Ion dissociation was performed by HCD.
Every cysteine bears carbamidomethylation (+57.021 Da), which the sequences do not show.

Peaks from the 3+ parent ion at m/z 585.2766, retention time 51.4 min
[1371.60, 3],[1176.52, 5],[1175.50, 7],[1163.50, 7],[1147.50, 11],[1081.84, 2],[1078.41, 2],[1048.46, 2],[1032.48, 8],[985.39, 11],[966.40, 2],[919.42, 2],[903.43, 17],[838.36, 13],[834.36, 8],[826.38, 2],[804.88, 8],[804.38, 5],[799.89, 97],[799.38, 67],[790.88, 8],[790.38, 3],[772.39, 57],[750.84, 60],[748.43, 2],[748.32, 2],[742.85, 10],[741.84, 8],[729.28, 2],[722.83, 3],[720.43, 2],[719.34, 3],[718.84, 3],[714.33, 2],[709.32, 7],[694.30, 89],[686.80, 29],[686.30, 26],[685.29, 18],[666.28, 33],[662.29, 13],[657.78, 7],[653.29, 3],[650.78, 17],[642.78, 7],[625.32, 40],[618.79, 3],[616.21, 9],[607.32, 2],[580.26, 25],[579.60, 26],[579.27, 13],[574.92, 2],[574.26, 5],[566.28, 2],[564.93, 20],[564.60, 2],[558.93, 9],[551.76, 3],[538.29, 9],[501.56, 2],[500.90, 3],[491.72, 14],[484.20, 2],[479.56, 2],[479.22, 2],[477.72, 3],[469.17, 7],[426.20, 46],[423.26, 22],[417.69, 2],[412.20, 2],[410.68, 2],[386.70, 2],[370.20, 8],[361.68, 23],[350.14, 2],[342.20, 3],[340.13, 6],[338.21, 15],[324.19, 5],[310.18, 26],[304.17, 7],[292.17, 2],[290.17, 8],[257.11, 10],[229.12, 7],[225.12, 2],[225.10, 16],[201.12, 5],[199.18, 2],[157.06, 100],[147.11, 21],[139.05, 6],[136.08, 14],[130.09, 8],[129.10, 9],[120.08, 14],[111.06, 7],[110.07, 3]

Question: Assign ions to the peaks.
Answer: y1+ +K = 147.11, y2+ +Y = 310.18, y3+ +I = 423.26, y4+ +D = 538.29, y5+ +S = 625.32, y6+ +F = 772.39, y6++ = 386.70, y7+ +M = 903.43, y8+ +E = 1032.48, b6++ = 361.68, b7++ +E = 426.20, b8++ +M = 491.72, b11++ +FSD = 666.28, b12++ +I = 722.83, y1-H2O+ = 129.10, y1-NH3+ = 130.09, y2-H2O+ = 292.17, y13-NH3++ = 790.38, b7-NH3+ = 834.36, b7-NH3++ = 417.69, b11-NH3++ = 657.78, parent-H2O+++ = 579.27, parent-NH3+++ = 579.60, int(FSD) = 350.14, imm(H) = 110.07, imm(F) = 120.08, imm(Y) = 136.08

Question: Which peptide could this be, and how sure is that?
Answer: [Acetyl]-DLISHNEMFSDIYK (firm, 99%)

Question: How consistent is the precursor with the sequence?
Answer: The mass error is +2.9 ppm, as the calculated m/z is 585.2749.